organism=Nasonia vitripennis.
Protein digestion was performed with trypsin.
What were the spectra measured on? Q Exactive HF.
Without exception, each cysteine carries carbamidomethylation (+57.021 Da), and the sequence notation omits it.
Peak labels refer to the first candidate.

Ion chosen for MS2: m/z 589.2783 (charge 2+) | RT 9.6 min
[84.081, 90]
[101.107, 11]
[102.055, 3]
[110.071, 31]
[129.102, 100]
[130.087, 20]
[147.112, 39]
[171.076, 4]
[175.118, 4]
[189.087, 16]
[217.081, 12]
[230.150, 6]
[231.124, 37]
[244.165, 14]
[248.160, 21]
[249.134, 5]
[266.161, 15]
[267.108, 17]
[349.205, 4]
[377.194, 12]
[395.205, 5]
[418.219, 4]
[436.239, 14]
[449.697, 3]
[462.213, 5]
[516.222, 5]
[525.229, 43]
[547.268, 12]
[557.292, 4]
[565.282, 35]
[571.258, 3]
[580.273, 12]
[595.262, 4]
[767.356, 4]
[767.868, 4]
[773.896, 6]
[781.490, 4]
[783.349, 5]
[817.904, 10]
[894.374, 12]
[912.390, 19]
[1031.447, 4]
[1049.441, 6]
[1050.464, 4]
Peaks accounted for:
129.102 y1-18
84.081 immonium K-17
525.229 y8^2+
147.112 y1
565.282 y5
110.071 immonium H
248.160 y2
130.087 y1-17
912.390 y7
267.108 HE internal
189.087 ST internal
266.161 b2
436.239 y4
217.081 ES internal
377.194 b3-18
547.268 y5-18
894.374 y7-18
580.273 precursor-18^2+
101.107 a1
1049.441 y8
230.150 y2-18
783.349 y6
249.134 b2-17
395.205 b3
516.222 b8^2+
349.205 y3
595.262 b4-18
1031.447 b8
171.076 ST-18 internal
102.055 immonium E
First choice: KHEW(+31.99)ESTTK [high, 90%]
Molecular formula: C50H76N14O19 | Theoretical neutral mass: 1176.5411 Da | Mass error: +0.8 ppm | Backbone bonds with an ion: 8 of 8 | Order not fixed by the main ion series: none